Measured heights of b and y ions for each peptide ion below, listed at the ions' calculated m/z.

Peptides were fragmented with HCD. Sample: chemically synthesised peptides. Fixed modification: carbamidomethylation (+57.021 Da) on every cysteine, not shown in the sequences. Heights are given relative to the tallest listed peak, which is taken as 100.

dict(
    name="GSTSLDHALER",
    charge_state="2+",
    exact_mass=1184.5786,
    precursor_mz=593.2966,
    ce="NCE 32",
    peaks=[(145.061, 12, "b(2)"), (175.119, 34, "y(1)"), (246.108, 4, "b(3)"), (304.162, 14, "y(2)"), (313.174, 21, "y(5)^2+"), (333.140, 8, "b(4)"), (370.688, 15, "y(6)^2+"), (417.246, 21, "y(3)"), (427.230, 20, "y(7)^2+"), (446.225, 2, "b(5)"), (470.746, 55, "y(8)^2+"), (488.283, 50, "y(4)"), (521.270, 55, "y(9)^2+"), (561.251, 2, "b(6)"), (564.786, 19, "y(10)^2+"), (625.342, 100, "y(5)"), (698.310, 7, "b(7)"), (740.369, 99, "y(6)"), (769.348, 8, "b(8)"), (853.453, 42, "y(7)"), (882.432, 4, "b(9)"), (940.485, 50, "y(8)"), (1011.474, 5, "b(10)"), (1041.532, 13, "y(9)")]
)

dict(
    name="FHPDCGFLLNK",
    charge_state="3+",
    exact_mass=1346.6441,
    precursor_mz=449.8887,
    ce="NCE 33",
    peaks=[(147.113, 30, "y(1)"), (244.166, 6, "y(4)^2+"), (249.111, 3, "b(4)^2+"), (261.156, 100, "y(2)"), (285.135, 91, "b(2)"), (329.126, 2, "b(5)^2+"), (357.637, 6, "b(6)^2+"), (374.240, 94, "y(3)"), (487.324, 93, "y(4)"), (497.214, 17, "b(4)"), (634.392, 16, "y(5)"), (657.245, 8, "b(5)"), (691.414, 13, "y(6)"), (714.266, 69, "b(6)"), (861.335, 27, "b(7)"), (974.419, 2, "b(8)")]
)

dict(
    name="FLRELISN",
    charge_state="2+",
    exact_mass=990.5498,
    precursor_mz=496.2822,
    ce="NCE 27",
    peaks=[(133.061, 50, "y(1)"), (220.093, 70, "y(2)"), (261.160, 2, "b(2)"), (330.197, 4, "b(5)^2+"), (333.177, 4, "y(3)"), (386.739, 2, "b(6)^2+"), (417.261, 3, "b(3)"), (430.255, 4, "b(7)^2+"), (546.303, 4, "b(4)"), (659.388, 38, "b(5)"), (731.405, 10, "y(6)"), (772.472, 100, "b(6)"), (844.489, 3, "y(7)"), (859.504, 47, "b(7)")]
)

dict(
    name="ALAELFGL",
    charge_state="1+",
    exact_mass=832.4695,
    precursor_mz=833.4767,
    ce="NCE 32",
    peaks=[(132.102, 1, "y(1)"), (185.128, 32, "b(2)"), (189.123, 6, "y(2)"), (256.166, 37, "b(3)"), (336.192, 18, "y(3)"), (385.208, 100, "b(4)"), (449.276, 5, "y(4)"), (498.292, 28, "b(5)"), (578.318, 2, "y(5)"), (645.361, 6, "b(6)"), (702.382, 4, "b(7)")]
)